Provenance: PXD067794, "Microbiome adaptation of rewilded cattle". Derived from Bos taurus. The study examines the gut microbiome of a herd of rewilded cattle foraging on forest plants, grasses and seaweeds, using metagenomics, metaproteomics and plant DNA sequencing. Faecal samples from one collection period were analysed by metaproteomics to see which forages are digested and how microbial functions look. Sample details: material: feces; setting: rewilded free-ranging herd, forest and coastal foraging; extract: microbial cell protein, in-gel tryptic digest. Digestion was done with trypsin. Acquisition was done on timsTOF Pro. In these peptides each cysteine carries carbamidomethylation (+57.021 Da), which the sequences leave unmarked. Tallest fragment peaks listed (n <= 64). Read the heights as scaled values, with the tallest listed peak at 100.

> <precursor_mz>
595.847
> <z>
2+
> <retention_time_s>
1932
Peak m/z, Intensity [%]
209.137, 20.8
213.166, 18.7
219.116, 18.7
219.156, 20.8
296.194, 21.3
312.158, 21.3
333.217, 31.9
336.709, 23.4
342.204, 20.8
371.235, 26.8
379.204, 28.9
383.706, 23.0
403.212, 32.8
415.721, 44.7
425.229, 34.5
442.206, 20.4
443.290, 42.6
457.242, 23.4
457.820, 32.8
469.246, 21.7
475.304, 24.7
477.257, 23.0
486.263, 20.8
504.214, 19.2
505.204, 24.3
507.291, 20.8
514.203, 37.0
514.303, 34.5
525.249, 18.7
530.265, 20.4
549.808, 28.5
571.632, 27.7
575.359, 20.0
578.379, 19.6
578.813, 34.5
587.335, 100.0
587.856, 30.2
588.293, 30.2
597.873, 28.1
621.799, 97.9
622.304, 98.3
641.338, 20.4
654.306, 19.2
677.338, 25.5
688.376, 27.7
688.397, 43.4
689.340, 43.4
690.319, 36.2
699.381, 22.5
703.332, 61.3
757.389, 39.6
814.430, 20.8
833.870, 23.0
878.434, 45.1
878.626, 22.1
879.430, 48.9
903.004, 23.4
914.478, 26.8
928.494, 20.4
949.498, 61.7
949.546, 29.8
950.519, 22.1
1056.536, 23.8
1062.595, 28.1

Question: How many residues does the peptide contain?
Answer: 11 residues long.

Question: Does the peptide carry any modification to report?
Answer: The answer is no.

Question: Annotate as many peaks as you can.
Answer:
mz,ion
333.217,y3 +SVK
688.397,y7
949.498,y9 +NF
1062.595,y10 +L
688.376,b6
486.263,b4-NH3
928.494,b9-NH3
587.335,precursor-NH3 2+

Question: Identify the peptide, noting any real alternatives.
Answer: KLNFNAGLSVK - near certain

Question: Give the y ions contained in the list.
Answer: y3, y7, y9 and y10.

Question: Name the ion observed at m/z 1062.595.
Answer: For m/z 1062.595, the assignment is y10: the last 10 residues (LNFNAGLSVK), charge 1+.